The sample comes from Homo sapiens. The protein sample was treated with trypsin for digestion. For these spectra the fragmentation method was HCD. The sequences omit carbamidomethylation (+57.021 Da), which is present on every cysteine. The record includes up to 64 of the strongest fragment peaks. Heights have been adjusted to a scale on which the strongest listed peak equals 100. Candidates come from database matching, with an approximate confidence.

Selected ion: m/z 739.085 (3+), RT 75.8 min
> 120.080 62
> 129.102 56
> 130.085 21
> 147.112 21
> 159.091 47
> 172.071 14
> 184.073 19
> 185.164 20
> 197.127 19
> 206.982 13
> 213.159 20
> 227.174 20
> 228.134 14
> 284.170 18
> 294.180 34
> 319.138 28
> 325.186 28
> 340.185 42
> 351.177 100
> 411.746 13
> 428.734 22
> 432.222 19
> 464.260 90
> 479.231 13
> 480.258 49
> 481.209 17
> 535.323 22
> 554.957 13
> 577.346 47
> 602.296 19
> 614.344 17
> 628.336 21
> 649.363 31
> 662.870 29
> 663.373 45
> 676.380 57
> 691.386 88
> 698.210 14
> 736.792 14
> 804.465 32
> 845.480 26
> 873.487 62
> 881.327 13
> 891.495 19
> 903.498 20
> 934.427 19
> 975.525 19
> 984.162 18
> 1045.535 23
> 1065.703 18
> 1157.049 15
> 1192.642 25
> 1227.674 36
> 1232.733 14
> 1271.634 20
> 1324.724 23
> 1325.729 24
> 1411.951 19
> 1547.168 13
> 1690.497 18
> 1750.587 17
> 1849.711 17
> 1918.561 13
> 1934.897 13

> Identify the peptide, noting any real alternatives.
{"[Carbamyl]-VAHILNISPPLNLNPVWFK": 0.99}

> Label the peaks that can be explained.
147.11,y1
294.18,y2
480.26,y3
676.38,y5
903.50,y7
1227.67,y10
614.34,y10^2
1324.72,y11
662.87,y11^2
351.18,b3
464.26,b4
577.35,b5
691.39,b6
804.47,b7
891.50,b8
129.10,y1-H2O
130.09,y1-NH3
873.49,b8-H2O
197.13,internal-PV
227.17,internal-IL
228.13,internal-LN
325.19,internal-PLN
535.32,internal-PPLNL
649.36,internal-PPLNLN
120.08,imm F
159.09,imm W
663.37,y11^2+i
1325.73,y11+i

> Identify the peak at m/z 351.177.
m/z 351.177 is assigned as b3, that is, the first 3 residues (VAH), charge 1+.